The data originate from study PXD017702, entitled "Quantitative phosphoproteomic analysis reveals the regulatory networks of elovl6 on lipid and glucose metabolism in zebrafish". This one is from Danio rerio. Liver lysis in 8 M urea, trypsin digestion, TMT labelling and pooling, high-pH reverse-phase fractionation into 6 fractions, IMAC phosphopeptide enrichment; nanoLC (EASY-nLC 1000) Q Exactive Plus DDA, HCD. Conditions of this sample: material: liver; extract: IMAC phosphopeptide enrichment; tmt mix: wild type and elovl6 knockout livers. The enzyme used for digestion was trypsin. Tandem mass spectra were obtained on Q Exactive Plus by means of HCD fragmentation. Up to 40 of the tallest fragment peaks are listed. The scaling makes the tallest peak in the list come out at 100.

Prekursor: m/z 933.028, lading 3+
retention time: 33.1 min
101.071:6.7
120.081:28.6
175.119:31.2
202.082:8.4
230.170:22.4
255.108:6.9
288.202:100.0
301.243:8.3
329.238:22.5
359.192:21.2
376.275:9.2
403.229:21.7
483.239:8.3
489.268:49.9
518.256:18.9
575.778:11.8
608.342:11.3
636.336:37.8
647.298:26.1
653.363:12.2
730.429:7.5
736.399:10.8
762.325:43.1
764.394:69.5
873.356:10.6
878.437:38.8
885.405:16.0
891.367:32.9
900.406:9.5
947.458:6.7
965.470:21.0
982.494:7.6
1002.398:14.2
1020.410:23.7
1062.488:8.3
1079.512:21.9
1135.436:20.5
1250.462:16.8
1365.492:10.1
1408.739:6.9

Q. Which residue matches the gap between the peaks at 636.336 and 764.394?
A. The residue matching the gap of 128.058 is glutamine (Q), residue mass 128.059.

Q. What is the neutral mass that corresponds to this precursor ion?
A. That works out to 2796.062 Da: (m/z − 1.00728) × 3.

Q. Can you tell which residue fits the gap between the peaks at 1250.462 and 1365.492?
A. The interval measures 115.030 and matches aspartate (D), residue mass 115.027.

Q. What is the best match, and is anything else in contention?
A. [TMT6plex]-VC[Carbamidomethyl]FQNSNAS[Phospho]DDDDEEDEDDLR 99%

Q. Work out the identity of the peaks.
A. [(288.20, "y2"), (764.39, "b4"), (489.27, "b2"), (762.33, "y6"), (878.44, "b5"), (636.34, "b3"), (891.37, "y7"), (175.12, "y1"), (120.08, "imm(F)"), (647.30, "y5"), (1020.41, "y8"), (329.24, "b1"), (230.17, "intact tag"), (1079.51, "b7"), (403.23, "y3"), (965.47, "b6"), (1135.44, "y9"), (518.26, "y4"), (1250.46, "y10"), (1002.40, "y8-18"), (608.34, "a3"), (736.40, "a4"), (873.36, "y7-18"), (1365.49, "y11"), (202.08, "internal NS"), (301.24, "a1"), (1062.49, "b7-17"), (947.46, "b6-18"), (101.07, "imm(Q)")]

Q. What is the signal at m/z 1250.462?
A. The ion at m/z 1250.462 is y10, corresponding to the last 10 residues (DDEEDEDDLR), charge 1+.

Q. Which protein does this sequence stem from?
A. Eukaryotic elongation factor 2 kinase (eef2k, E7F318), residues 29 to 49.

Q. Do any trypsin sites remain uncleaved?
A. None present.